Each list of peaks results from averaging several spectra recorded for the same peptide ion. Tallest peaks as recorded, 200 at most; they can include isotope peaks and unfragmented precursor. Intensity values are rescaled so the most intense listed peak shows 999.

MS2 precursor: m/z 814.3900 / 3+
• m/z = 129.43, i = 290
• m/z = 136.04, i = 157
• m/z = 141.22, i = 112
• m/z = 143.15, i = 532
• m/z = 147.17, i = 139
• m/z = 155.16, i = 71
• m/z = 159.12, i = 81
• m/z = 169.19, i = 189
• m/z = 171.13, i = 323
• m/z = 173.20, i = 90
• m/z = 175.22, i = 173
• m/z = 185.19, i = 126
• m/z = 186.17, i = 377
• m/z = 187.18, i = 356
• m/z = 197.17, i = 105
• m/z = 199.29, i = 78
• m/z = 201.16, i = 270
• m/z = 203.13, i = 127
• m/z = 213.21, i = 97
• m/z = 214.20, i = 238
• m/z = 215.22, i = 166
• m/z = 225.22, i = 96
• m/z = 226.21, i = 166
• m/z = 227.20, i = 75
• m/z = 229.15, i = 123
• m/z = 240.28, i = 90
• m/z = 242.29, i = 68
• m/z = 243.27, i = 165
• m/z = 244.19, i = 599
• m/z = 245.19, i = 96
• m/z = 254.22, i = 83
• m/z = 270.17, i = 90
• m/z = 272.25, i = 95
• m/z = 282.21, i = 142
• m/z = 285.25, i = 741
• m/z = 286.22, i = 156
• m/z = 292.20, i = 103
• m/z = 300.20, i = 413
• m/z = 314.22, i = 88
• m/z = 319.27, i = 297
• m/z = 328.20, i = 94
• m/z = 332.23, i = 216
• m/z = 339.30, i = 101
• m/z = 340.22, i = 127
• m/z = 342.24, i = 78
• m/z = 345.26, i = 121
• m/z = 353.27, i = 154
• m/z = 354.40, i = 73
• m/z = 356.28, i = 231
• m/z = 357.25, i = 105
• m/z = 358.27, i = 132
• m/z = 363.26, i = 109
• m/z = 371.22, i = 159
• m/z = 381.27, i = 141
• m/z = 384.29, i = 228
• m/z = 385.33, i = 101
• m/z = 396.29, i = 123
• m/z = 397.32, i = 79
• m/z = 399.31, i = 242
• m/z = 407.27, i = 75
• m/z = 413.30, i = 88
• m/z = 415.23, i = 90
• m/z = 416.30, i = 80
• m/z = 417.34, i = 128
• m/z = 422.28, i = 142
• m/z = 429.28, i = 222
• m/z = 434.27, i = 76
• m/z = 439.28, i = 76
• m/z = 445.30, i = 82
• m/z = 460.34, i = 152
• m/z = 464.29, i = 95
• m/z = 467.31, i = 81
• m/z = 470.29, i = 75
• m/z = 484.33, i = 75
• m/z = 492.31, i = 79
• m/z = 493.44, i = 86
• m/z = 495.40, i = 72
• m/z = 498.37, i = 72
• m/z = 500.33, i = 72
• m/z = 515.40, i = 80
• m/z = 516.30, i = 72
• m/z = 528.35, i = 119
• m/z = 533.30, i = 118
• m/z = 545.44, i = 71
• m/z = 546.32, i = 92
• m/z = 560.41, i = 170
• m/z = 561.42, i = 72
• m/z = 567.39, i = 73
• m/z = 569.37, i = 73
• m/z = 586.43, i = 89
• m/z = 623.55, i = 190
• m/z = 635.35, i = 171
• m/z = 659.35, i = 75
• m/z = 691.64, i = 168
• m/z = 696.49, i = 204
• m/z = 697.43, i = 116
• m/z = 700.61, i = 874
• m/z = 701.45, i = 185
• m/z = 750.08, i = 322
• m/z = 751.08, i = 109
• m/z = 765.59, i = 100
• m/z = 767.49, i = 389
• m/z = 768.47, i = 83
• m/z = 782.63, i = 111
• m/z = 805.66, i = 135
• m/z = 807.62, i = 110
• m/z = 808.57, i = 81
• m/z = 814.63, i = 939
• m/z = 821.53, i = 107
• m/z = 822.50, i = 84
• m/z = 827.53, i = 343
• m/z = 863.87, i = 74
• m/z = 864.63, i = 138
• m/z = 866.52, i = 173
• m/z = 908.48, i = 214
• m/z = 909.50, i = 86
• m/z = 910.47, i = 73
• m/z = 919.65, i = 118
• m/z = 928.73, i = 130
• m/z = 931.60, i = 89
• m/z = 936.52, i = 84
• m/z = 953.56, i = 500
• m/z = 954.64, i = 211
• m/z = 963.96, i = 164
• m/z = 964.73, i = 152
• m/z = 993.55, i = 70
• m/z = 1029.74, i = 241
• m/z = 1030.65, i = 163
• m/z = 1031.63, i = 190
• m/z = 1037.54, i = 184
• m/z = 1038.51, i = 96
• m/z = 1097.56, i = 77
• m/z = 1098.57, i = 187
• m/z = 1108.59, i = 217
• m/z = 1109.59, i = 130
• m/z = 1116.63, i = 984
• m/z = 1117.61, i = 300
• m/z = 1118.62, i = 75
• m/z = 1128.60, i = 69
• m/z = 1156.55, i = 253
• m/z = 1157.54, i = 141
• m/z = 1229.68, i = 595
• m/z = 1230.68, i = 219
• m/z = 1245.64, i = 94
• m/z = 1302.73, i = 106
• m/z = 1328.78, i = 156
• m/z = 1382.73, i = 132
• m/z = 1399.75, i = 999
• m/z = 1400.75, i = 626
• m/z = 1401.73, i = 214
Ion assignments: 136.04: imm Y, 143.15: a2, 147.17: y1, 159.12: imm W, 171.13: b2, 226.21: y2-H2O, 244.19: y2, 285.25: b3, 384.29: b4, 407.27: y3, 464.29: y4, 498.37: b5-NH3, 515.40: b5, 569.37: b6-NH3, 586.43: b6, 623.55: y11++, 635.35: y6, 700.61: y13++, 750.08: y14++, 767.49: b15++, 807.62: y15++, 821.53: y7, 863.87: y16++, 908.48: y8, 909.50: y8 M+1, 928.73: y17++, 963.96: y18++, 1029.74: y19++, 1037.54: y9, 1038.51: y9 M+1, 1108.59: y10, 1109.59: y10 M+1, 1245.64: y11, 1302.73: y12, 1399.75: y13, 1400.75: y13 M+1
Peptide: GINVMAEIDVPGHAESWGNGYPK, 0.99
Modified residues: none
Formula: C108H161N29O34S
Calculated monoisotopic mass: 2440.1481 Da
Backbone bonds with an ion: 20 of 22

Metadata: Species sampled: Zea mays. How were the ions fragmented? By HCD. Low-resolution MS/MS; allow 0.5 m/z on fragment masses.